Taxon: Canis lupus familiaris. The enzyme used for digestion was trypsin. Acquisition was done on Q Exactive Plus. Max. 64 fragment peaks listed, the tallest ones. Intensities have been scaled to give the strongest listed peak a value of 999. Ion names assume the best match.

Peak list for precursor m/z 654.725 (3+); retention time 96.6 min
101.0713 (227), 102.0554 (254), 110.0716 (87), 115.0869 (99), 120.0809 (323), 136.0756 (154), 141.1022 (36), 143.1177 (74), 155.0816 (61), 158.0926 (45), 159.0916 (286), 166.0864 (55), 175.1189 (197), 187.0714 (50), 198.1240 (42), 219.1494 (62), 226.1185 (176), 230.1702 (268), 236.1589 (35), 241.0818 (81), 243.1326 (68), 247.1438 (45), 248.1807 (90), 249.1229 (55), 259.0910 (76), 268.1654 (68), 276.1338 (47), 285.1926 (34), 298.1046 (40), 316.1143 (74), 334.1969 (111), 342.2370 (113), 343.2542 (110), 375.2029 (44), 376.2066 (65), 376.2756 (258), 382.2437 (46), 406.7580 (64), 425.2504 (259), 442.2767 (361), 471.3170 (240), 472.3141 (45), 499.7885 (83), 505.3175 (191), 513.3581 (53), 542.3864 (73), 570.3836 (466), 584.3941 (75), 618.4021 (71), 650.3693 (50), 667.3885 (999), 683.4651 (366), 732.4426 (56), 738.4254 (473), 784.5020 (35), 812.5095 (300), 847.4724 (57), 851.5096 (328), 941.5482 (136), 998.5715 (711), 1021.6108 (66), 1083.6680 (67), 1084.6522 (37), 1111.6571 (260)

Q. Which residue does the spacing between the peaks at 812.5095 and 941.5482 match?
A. They sit 129.0387 apart, and that matches glutamate (E) (residue mass 129.0426).

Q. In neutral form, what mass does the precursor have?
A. Result 1961.153 Da; calc: (m/z − 1.00728) × 3.

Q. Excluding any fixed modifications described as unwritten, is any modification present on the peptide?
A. Yes, report a TMT 6/10/11-plex tag on the N-terminus.

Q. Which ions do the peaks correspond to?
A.
175.1189  y_1 +R
442.2767  y_4 +PGL
667.3885  y_6 +PQ
334.1969  y_6^2
738.4254  y_7 +A
851.5096  y_8 +L
1021.6108  y_10 +GL
343.2542  b_1 +(tmt)-L
471.3170  b_2 +Q
570.3836  b_3 +V
683.4651  b_4 +L
812.5095  b_5 +E
941.5482  b_6 +E
998.5715  b_7 +G
1111.6571  b_8 +L
158.0926  y_1-17
425.2504  y_4-17
542.3864  a_3
1083.6680  a_8
155.0816  int(PG)
187.0714  int(EG)
198.1240  int(PQ-28)
226.1185  int(PQ)
241.0818  int(EE-18)
243.1326  int(LE)
259.0910  int(EE)
268.1654  int(PGL)
298.1046  int(EEG-18)
316.1143  int(EEG)
101.0713  immonium Q
102.0554  immonium E
230.1702  whole tag

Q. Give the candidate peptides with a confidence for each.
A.
* (tmt)-LQVLEEGLLAPQPGLR (very strong)

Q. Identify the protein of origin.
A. Leucine rich alpha-2-glycoprotein 1 (LRG1, A0A8I3NTN1), residues 231 to 246 (shared; other genes: 1).

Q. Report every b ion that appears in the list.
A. b1, b2, b3, b4, b5, b6, b7 and b8.